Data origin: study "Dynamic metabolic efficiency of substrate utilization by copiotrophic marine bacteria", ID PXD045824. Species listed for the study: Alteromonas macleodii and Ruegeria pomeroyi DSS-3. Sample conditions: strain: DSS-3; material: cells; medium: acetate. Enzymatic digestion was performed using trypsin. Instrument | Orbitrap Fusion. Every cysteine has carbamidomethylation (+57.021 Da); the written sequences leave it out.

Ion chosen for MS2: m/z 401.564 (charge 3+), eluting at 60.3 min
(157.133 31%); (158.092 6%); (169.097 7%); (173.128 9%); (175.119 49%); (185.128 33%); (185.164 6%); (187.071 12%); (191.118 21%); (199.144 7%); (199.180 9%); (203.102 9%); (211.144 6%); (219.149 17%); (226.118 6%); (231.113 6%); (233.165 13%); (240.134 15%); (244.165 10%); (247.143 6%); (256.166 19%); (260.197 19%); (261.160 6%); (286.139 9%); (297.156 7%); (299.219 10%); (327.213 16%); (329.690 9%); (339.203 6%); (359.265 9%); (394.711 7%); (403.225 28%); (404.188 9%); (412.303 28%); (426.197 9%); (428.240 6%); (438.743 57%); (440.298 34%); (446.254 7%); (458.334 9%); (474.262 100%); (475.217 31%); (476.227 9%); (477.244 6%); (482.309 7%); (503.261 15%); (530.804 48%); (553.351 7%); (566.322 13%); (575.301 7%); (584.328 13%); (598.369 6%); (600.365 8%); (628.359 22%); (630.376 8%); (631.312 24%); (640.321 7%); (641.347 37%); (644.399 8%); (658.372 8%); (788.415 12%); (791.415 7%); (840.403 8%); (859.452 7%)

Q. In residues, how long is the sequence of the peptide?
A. Number of residues: 12.

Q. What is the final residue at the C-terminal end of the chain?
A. It is arginine (R).

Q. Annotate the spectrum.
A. y1 +R 175.119 | y6 658.372 | y6^2 329.690 | y7^2 +F 403.225 | y8^2 +A 438.743 | y9^2 +A 474.262 | y10^2 +L 530.804 | y11^2 +A 566.322 | b3 +AAL 256.166 | y1-NH3 158.092 | y3-NH3 428.240 | y7-NH3 788.415 | y7-NH3^2 394.711 | y8-NH3 859.452 | b8-H2O 641.347 | internal-AL-CO 157.133 | internal-AL 185.128

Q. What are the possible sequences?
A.
1) AALAAFGGVNRR (99%)

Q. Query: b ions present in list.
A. b3.

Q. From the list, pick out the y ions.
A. y1, y6, y7, y8, y9, y10 and y11.